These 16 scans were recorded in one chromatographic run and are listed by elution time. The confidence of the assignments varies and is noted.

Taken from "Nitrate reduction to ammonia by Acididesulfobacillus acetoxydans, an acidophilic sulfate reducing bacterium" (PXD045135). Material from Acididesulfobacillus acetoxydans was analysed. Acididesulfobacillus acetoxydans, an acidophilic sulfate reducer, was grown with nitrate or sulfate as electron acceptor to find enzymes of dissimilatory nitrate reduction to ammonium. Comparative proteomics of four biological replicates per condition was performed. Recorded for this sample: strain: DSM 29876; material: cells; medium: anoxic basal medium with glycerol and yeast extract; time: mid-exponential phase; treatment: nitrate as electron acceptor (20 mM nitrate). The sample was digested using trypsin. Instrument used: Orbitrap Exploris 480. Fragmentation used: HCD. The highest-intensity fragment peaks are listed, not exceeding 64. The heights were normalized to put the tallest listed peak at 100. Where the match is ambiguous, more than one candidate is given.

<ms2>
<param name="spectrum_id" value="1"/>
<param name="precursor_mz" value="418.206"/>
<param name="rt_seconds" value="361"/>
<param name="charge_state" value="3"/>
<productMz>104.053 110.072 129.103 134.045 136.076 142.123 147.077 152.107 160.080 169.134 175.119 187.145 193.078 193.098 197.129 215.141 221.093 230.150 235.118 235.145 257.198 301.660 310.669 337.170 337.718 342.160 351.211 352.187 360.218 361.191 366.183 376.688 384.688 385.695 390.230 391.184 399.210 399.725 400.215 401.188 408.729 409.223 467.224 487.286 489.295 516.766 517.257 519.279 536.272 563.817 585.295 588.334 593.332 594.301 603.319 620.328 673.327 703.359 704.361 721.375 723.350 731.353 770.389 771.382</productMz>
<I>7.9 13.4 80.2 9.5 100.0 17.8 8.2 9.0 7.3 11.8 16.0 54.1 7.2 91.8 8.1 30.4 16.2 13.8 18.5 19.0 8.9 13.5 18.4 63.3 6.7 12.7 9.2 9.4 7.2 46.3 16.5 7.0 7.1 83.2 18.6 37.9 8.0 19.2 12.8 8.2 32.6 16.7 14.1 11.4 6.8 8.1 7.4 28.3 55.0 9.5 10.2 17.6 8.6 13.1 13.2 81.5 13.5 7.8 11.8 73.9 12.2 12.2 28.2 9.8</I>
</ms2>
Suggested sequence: GYVYPHHH[+15.9949]AR (70%) or GYVYPHH[+15.9949]HAR (5%)
The peaks do not settle the modification site.
Assigned peaks (best match): y1 = 175.119, y3 = 399.210, y4 = 536.272, y5 = 673.327, y5^2 = 337.170, y6 = 770.389, y6^2 = 385.695, y7^2 = 467.224, y8^2 = 516.766, b2 = 221.093, a2 = 193.098, immonium H = 110.072, immonium Y = 136.076

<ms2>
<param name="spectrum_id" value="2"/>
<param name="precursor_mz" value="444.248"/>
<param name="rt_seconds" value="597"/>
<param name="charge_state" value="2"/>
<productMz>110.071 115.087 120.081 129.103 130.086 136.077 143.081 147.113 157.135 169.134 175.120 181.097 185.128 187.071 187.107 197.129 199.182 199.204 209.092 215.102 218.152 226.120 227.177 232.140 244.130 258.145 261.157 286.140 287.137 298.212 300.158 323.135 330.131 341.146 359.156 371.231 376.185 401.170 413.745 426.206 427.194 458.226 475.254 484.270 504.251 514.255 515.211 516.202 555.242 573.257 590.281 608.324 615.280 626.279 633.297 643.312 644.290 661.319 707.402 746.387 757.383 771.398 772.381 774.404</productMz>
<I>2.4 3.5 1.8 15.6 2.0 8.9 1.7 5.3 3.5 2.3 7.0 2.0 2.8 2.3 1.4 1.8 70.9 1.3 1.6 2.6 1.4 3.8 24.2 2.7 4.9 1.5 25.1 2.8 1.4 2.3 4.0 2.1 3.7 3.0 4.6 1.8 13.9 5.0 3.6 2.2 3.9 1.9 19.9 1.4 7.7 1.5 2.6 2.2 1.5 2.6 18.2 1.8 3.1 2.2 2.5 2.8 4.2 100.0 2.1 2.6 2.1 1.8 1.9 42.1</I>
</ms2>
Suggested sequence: ILADVDNK (99%)
Mods: none
Backbone bonds with an ion: 7 of 7
Source protein: Aldehyde dehydrogenase B (DEACI_0771, A0A8S0WW96)
Assigned peaks: y1 = 147.113, y2 = 261.157, y3 = 376.185, y4 = 475.254, y5 = 590.281, y6 = 661.319, y7 = 774.404, b2 = 227.177, b3 = 298.212, y1-18 = 129.103, y1-17 = 130.086, y2-17 = 244.130, y3-17 = 359.156, y4-17 = 458.226, y5-17 = 573.257, y6-18 = 643.312, y6-17 = 644.290, y7-17 = 757.383, a2 = 199.182, internal LA-28 = 157.135, internal LA = 185.128, internal AD = 187.071, internal DV-28 = 187.107, internal DV = 215.102, internal ADV = 286.140, internal LAD = 300.158, internal DVD = 330.131, internal ADVD = 401.170

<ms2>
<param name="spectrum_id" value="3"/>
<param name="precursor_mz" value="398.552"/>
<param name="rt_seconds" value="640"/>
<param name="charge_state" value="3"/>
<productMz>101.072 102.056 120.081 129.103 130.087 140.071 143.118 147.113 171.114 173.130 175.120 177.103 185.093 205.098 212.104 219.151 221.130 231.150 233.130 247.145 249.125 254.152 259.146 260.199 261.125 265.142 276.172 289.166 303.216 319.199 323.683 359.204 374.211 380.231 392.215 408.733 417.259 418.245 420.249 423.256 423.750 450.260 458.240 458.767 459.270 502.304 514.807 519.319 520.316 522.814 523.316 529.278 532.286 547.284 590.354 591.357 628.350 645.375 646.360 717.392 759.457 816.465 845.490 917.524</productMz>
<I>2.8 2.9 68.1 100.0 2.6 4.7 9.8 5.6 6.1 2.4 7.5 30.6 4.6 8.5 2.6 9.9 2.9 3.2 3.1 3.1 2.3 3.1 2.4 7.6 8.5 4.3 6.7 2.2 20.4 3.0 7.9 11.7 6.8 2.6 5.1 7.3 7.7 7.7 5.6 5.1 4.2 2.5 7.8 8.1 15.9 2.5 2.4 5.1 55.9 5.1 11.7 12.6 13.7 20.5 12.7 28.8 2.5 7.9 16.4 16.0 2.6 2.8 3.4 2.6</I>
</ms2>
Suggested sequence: QTFVAVEDKR at M+1 (99%)
Mods: none
Backbone bonds with an ion: 7 of 9
Source protein: Penicillin-binding protein 1A (DEACI_2858, A0A8S0Y3L3)
Assigned peaks: y1 = 175.120, y2 = 303.216, y3 = 418.245, y5^2 = 323.683, y6 = 717.392, y6^2 = 359.204, y7 = 816.465, y7^2 = 408.733, b5 = 547.284, b6 = 646.360, y4-18^2 = 265.142, b2-18 = 212.104, b4-18 = 458.240, b5-18 = 529.278, b6-18 = 628.350, a1 = 101.072, prec-18^3 = 392.215, immonium E = 102.056, immonium F = 120.081

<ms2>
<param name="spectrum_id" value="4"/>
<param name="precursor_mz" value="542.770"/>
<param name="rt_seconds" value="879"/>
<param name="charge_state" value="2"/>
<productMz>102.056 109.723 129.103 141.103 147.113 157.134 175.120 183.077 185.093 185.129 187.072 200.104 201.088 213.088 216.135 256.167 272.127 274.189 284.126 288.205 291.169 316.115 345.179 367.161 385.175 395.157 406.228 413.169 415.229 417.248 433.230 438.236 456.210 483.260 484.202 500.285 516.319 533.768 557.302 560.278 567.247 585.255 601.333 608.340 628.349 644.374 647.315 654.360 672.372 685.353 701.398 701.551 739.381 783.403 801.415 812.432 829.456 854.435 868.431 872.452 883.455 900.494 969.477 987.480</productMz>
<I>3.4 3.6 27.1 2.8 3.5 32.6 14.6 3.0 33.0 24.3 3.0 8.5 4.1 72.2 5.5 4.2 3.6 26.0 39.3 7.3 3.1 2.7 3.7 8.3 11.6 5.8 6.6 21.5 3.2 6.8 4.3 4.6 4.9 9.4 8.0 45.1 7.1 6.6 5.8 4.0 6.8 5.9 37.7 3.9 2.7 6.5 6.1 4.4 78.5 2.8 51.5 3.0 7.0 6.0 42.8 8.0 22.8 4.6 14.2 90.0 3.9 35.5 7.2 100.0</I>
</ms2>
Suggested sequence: PDAEATPEVR (99%)
Mods: none
Backbone bonds with an ion: 8 of 9
Source protein: Alkylhydroperoxidase AhpD core domain protein (DEACI_0535, A0A8S0VW17)
Assigned peaks: y1 = 175.120, y2 = 274.189, y4 = 500.285, y5 = 601.333, y6 = 672.372, y7 = 801.415, y8 = 872.452, y9 = 987.480, b2 = 213.088, b3 = 284.126, b4 = 413.169, b5 = 484.202, b6 = 585.255, y4-17 = 483.260, y6-18 = 654.360, y7-18 = 783.403, y8-18 = 854.435, y9-18 = 969.477, b4-18 = 395.157, b6-18 = 567.247, a2 = 185.093, a4 = 385.175, a5 = 456.210, prec-18^2 = 533.768, internal AE-18 = 183.077, internal DA = 187.072, internal AE = 201.088, internal AEA = 272.127, internal DAE = 316.115, immonium E = 102.056

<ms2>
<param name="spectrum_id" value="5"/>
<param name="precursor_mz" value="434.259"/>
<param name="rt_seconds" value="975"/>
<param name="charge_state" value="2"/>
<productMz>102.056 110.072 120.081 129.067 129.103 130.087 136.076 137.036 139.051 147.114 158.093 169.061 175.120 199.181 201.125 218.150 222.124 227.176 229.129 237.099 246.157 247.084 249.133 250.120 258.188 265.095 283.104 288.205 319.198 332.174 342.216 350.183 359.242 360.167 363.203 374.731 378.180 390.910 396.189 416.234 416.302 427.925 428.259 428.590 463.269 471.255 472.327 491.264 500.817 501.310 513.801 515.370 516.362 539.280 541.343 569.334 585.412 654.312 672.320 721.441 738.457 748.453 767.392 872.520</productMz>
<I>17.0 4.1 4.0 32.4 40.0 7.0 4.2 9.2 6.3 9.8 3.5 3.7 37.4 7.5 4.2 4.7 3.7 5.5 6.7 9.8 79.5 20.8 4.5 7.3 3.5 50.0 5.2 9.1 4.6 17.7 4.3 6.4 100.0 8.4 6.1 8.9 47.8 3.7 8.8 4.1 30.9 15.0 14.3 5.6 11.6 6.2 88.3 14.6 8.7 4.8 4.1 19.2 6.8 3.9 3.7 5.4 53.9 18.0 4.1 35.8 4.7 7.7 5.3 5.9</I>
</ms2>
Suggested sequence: EH[+15.9949]ILLAR (75%)
Assigned peaks: y1 = 175.120, y2 = 246.157, y3 = 359.242, y4 = 472.327, y5 = 585.412, b2 = 283.104, b3 = 396.189, y1-17 = 158.093, y2-17 = 229.129, y3-17 = 342.216, y6-17 = 721.441, b2-18 = 265.095, b3-18 = 378.180, b4-18 = 491.264, a1 = 102.056, internal IL-28 = 199.181, internal IL = 227.176, immonium H = 110.072

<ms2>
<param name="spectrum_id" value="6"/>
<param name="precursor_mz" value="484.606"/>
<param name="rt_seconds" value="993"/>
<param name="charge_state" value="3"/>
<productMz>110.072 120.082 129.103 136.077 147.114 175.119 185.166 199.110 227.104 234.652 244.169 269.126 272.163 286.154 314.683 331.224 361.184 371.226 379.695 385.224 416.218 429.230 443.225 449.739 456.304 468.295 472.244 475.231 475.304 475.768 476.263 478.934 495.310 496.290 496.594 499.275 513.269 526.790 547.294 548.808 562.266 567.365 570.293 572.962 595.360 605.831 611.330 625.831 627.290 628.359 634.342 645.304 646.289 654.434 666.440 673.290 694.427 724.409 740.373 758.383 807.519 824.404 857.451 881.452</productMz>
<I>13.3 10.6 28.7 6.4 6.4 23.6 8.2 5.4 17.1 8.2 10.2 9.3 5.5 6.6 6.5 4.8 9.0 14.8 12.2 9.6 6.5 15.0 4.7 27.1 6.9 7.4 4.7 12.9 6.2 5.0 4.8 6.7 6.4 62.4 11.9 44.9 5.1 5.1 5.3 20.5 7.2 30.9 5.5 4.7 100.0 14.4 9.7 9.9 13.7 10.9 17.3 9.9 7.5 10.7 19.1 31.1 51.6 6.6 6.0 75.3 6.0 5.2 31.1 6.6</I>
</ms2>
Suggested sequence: ERPLVVLT[-18.0106]SNGER (85%) or ERPLVVLTS[-18.0106]NGER (5%)
The peaks do not settle the modification site.
Mods: dehydration on T8
Backbone bonds with an ion: 9 of 12
Source protein: ATPase associated with various cellular activities AAA 5 (DEACI_0222, A0A8S0X701)
Assigned peaks (best match): y1 = 175.119, y3 = 361.184, y4 = 475.231, y5 = 562.266, y6 = 645.304, y7 = 758.383, y7^2 = 379.695, y8 = 857.451, y8^2 = 429.230, b2 = 286.154, b4 = 496.290, b5 = 595.360, b6 = 694.427, b7 = 807.519, y6-18 = 627.290, y7-18 = 740.373, y10-17^2 = 526.790, b2-17 = 269.126, a4 = 468.295, a5 = 567.365, prec-17^3 = 478.934

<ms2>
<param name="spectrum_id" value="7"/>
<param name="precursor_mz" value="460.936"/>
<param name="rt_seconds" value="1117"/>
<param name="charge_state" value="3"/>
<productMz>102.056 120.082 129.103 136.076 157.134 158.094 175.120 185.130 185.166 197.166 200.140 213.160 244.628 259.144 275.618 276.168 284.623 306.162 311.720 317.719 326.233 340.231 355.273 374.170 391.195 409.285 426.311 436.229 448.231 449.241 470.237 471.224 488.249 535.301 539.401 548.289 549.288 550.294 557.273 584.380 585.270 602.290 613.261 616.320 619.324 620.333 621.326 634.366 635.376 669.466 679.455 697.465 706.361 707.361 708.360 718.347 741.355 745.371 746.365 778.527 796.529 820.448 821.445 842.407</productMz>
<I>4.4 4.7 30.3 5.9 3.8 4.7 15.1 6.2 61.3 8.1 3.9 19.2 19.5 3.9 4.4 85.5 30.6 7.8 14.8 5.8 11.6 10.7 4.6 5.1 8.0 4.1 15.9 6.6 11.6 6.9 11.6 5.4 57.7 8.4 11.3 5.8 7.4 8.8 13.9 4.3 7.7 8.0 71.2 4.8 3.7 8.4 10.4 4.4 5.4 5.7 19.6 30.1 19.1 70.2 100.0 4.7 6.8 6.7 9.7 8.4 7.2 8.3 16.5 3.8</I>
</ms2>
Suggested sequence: KILALTGVN[-17.0265]PDTR (75%)
Assigned peaks: y1 = 175.120, y2 = 276.168, y3 = 391.195, y4 = 488.249, y4^2 = 244.628, y5 = 585.270, y7 = 741.355, y8 = 842.407, b3 = 355.273, b4 = 426.311, b7 = 697.465, b8 = 796.529, y1-17 = 158.094, y2-17 = 259.144, y3-17 = 374.170, y4-18 = 470.237, y4-17 = 471.224, y5-17^2 = 284.623, b4-17 = 409.285, b6-18^2 = 311.720, b7-18 = 679.455, b7-18^2 = 340.231, b8-18 = 778.527, a7 = 669.466

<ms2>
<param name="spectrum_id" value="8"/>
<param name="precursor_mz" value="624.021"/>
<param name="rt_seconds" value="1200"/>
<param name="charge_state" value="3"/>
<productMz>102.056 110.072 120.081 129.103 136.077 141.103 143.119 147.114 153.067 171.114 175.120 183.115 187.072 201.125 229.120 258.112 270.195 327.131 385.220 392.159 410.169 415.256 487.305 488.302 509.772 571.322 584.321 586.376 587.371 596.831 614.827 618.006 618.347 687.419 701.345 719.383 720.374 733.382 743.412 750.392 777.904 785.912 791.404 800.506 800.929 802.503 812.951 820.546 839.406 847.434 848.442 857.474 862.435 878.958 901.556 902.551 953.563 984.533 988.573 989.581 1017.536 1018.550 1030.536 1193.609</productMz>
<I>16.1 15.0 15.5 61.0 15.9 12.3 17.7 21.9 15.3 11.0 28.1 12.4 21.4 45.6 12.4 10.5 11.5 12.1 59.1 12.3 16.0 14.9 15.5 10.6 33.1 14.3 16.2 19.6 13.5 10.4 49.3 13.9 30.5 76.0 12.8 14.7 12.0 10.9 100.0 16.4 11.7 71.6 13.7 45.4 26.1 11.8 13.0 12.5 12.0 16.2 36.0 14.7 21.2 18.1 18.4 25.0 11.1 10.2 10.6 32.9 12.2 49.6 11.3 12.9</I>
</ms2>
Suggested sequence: RLN[+0.9840]GQSLVGDRLSGAVAR (55%)
Assigned peaks: y1 = 175.120, y8^2 = 415.256, y15^2 = 743.412, y16^2 = 800.929, y17^2 = 857.474, b2 = 270.195, b3 = 385.220, b16^2 = 812.951, y10-17 = 984.533, b14-17^2 = 719.383, prec-18^3 = 618.006, prec-17^3 = 618.347

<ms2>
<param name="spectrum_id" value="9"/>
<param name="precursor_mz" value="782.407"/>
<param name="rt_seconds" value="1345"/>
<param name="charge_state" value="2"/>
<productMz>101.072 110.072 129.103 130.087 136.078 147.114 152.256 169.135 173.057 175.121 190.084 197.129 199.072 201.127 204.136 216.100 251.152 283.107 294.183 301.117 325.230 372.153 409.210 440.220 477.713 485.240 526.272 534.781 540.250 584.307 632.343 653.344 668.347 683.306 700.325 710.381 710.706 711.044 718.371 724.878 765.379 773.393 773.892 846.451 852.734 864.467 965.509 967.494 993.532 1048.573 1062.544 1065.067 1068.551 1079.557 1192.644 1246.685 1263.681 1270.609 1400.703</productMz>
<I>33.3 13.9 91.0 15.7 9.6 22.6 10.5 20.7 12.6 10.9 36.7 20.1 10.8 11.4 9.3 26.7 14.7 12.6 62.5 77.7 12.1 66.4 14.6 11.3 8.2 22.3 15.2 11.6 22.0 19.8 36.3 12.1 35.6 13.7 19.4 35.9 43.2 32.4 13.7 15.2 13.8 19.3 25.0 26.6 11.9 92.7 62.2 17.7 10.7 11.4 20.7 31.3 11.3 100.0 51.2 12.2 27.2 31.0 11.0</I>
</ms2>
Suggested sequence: N[+0.9840]GQALNTPVKMDFK (90%)
Mods: deamidation on N1
Backbone bonds with an ion: 12 of 13
Source protein: YtkA-like (DEACI_0716, A0A8S0XV77)
Assigned peaks: y1 = 147.114, y2 = 294.183, y3 = 409.210, y4 = 540.250, y5 = 668.347, y7 = 864.467, y8 = 965.509, y9 = 1079.557, y10 = 1192.644, y11 = 1263.681, y11^2 = 632.343, y13^2 = 724.878, b2 = 173.057, b3 = 301.117, b4 = 372.153, b5 = 485.240, b7 = 700.325, b12 = 1270.609, y1-18 = 129.103, y1-17 = 130.087, y7-18 = 846.451, y9-17 = 1062.544, b3-18 = 283.107, b7-17 = 683.306, prec-18^2 = 773.393, prec-17^2 = 773.892, internal PV-28 = 169.135, internal PV = 197.129, internal NT = 216.100, immonium Q = 101.072

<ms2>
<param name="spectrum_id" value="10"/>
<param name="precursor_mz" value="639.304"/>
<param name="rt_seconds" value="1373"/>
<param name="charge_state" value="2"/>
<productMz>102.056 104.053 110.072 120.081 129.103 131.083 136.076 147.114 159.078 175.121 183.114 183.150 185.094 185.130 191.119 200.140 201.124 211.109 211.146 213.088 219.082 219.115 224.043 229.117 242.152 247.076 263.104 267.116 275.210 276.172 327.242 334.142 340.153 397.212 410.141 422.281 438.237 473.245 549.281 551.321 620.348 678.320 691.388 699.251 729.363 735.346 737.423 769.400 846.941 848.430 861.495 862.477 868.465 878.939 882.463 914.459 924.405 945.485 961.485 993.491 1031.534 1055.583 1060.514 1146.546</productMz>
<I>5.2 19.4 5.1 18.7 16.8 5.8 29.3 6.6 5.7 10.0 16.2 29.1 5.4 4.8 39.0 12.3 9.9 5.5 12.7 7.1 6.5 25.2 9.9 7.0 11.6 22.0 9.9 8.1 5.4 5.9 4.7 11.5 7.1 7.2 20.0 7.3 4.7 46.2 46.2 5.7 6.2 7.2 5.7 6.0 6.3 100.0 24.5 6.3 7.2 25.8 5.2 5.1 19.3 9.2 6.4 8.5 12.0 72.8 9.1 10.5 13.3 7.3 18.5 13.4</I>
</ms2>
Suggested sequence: MDYMVSEFKK (99%)
Mods: none
Backbone bonds with an ion: 8 of 9
Source protein: Chaperone protein DnaK (dnaK, A0A8S0WDN3)
Assigned peaks: y1 = 147.114, y2 = 275.210, y3 = 422.281, y4 = 551.321, y6 = 737.423, y7 = 868.465, y8 = 1031.534, y9 = 1146.546, b2 = 247.076, b3 = 410.141, y1-18 = 129.103, y5-18 = 620.348, a2 = 219.082, immonium E = 102.056, immonium M = 104.053, immonium F = 120.081, immonium Y = 136.076

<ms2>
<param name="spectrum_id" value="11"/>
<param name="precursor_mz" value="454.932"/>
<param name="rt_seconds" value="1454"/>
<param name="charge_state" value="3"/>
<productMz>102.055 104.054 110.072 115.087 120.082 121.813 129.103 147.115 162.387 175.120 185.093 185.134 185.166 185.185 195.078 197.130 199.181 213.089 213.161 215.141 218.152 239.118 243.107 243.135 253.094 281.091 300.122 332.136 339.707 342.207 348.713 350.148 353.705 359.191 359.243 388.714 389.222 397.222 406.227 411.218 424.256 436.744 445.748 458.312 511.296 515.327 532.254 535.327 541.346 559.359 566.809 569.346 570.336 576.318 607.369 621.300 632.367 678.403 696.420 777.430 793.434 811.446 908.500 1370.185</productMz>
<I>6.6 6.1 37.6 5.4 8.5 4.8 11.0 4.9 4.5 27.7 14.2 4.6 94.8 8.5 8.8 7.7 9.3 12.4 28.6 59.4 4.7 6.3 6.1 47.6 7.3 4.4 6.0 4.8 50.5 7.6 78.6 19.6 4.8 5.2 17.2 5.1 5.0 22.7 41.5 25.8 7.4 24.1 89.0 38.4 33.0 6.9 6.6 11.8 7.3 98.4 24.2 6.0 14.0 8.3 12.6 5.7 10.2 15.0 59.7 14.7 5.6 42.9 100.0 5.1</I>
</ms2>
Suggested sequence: VLEIPDHTVAIR (99%)
Mods: none
Backbone bonds with an ion: 10 of 11
Source protein: Acetate kinase (ackA, A0A8S0Y446)
Assigned peaks: y1 = 175.120, y3 = 359.243, y4 = 458.312, y5 = 559.359, y6 = 696.420, y6^2 = 348.713, y7 = 811.446, y7^2 = 406.227, y8 = 908.500, y9^2 = 511.296, y11^2 = 632.367, b2 = 213.161, b3 = 342.207, y5-18 = 541.346, y6-18 = 678.403, y6-18^2 = 339.707, y7-18 = 793.434, y7-18^2 = 397.222, y8-18^2 = 445.748, y10-18^2 = 566.809, a2 = 185.166, internal PD-28 = 185.093, internal PD = 213.089, internal LE-28 = 215.141, internal LE = 243.135, internal DH = 253.094, internal PDH = 350.148, internal PDHTVA = 621.300, immonium E = 102.055, immonium H = 110.072

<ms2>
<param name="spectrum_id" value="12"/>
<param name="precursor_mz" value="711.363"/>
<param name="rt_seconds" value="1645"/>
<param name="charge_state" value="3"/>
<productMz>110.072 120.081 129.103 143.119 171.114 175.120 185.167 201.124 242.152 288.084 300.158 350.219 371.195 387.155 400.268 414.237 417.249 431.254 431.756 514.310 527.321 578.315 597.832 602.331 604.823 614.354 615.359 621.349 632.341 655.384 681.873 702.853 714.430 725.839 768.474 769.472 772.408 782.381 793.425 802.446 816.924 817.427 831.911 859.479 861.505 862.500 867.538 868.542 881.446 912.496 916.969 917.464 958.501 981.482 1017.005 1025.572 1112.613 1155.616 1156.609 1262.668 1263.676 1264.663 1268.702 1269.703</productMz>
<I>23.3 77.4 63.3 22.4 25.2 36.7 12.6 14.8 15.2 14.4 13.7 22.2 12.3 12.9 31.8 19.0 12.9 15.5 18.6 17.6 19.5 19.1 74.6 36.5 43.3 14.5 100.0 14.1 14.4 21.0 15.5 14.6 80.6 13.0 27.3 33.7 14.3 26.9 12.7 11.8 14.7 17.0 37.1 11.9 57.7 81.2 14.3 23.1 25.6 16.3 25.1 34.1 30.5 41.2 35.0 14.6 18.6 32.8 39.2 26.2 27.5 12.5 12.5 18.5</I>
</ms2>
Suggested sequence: VAEAVVLHEISTGASNDLER and a sodium ion in place of a proton (+21.982 Da), position not fixed by the fragments (40%)
Assigned peaks: y1 = 175.120, y3 = 417.249, y13^2 = 725.839, y14^2 = 782.381, y15^2 = 831.911, y16^2 = 881.446, y17^2 = 916.969, y18^2 = 981.482, y19^2 = 1017.005, b2 = 171.114, b3 = 300.158, b4 = 371.195, a2 = 143.119, immonium H = 110.072, y17^2 13C = 917.464

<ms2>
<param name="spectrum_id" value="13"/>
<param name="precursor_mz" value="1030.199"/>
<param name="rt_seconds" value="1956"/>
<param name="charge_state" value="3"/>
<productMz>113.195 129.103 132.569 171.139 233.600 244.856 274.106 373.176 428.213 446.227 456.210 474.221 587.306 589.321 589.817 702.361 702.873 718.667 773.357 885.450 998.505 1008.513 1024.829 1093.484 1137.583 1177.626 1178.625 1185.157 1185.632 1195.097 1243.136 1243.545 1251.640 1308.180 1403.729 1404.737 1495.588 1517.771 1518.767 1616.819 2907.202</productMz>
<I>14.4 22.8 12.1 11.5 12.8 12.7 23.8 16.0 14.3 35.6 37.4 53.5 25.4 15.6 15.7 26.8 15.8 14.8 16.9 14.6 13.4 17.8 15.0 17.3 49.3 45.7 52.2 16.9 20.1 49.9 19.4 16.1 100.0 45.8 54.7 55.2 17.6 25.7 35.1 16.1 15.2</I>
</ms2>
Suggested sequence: TGDSLILDGN[+0.9840]SGEVIVNPEPDVLGTYREK (40%) or TGDSLILDGNSGEVIVN[+0.9840]PEPDVLGTYREK (35%)
The peaks do not settle the modification site.
Assigned peaks (best match): y10 = 1177.626, y10^2 = 589.321, y12 = 1403.729, y12^2 = 702.361, y13 = 1517.771, y14 = 1616.819, y21^2 = 1137.583, y22^2 = 1195.097, y23^2 = 1251.640, y24^2 = 1308.180, b3 = 274.106, b5 = 474.221, b6 = 587.306, y1-18 = 129.103, y23-17^2 = 1243.136, b5-18 = 456.210, b13-17 = 1243.545, a5 = 446.227, internal GDSL = 373.176, y10^2 13C = 589.817, y10 13C = 1178.625, y12 13C = 1404.737, y13 13C = 1518.767

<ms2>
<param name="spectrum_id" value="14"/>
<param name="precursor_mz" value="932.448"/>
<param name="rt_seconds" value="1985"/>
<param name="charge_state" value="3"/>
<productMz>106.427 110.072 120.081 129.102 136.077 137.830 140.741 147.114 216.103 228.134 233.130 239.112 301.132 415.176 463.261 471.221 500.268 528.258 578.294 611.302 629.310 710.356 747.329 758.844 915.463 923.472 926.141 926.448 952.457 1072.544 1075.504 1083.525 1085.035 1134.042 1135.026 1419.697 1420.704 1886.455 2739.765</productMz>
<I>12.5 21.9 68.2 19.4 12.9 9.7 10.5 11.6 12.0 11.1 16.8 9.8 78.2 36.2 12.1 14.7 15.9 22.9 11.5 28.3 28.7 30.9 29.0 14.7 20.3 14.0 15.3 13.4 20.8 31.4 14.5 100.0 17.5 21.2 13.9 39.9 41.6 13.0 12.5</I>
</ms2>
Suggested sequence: YHNITPPEFFEPYSPLHFDQTSK at M+1 (90%)
Mods: none
Backbone bonds with an ion: 9 of 22
Source protein: Glycosyl transferase, family 1 (DEACI_0196, A0A8S0X2X4)
Assigned peaks: y1 = 147.114, y4 = 463.261, y9 = 1072.544, y12 = 1419.697, y12^2 = 710.356, y18^2 = 1083.525, y19^2 = 1134.042, b2 = 301.132, b3 = 415.176, b4 = 528.258, b5 = 629.310, b8 = 952.457, y1-18 = 129.102, b5-18 = 611.302, a4 = 500.268, prec-17^3 = 926.448, internal NI = 228.134, immonium H = 110.072, immonium F = 120.081, immonium Y = 136.077, y12 13C = 1420.704

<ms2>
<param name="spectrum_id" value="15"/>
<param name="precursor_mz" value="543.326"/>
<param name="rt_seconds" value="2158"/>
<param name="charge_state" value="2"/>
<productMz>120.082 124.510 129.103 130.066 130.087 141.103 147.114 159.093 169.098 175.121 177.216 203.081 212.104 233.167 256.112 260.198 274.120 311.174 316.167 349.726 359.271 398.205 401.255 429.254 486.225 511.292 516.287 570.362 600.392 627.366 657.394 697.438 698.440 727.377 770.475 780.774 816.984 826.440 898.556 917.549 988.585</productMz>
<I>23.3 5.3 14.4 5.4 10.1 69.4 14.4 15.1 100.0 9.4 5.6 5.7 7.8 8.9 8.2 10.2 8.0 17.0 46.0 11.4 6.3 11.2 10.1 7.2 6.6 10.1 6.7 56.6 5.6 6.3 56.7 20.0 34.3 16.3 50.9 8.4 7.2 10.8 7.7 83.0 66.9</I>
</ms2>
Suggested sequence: PAFLSPNVLK (99%)
Mods: none
Backbone bonds with an ion: 8 of 9
Source protein: Hydroxylamine reductase (hcp, A0A8S0W699)
Assigned peaks: y1 = 147.114, y2 = 260.198, y3 = 359.271, y5 = 570.362, y6 = 657.394, y7 = 770.475, y8 = 917.549, y9 = 988.585, b2 = 169.098, b3 = 316.167, b4 = 429.254, b5 = 516.287, b7 = 727.377, b8 = 826.440, y1-18 = 129.103, y1-17 = 130.087, a2 = 141.103, a4 = 401.255, internal PN = 212.104, internal PNV = 311.174, internal SPNV = 398.205, immonium F = 120.082

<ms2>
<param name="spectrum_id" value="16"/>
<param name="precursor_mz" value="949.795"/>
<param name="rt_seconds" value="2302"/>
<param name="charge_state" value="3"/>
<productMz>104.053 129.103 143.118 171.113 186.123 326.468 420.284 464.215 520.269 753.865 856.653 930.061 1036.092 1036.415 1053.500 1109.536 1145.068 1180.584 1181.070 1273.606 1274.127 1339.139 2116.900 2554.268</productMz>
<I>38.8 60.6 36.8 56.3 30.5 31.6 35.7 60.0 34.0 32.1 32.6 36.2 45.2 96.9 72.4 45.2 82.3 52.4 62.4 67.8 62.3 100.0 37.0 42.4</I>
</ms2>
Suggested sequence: AVMGEAALEYVRPN[+0.9840]MGGEDFSAYLQK (30%) or AVMGEAALEYVRPNMGGEDFSAYLQ[+0.9840]K (20%)
The peaks do not settle the modification site.
Assigned peaks (best match): y19^2 = 1109.536, y20^2 = 1145.068, y21^2 = 1180.584, y23^2 = 1273.606, y24^2 = 1339.139, b2 = 171.113, y1-18 = 129.103, y3-17^2 = 186.123, a2 = 143.118, immonium M = 104.053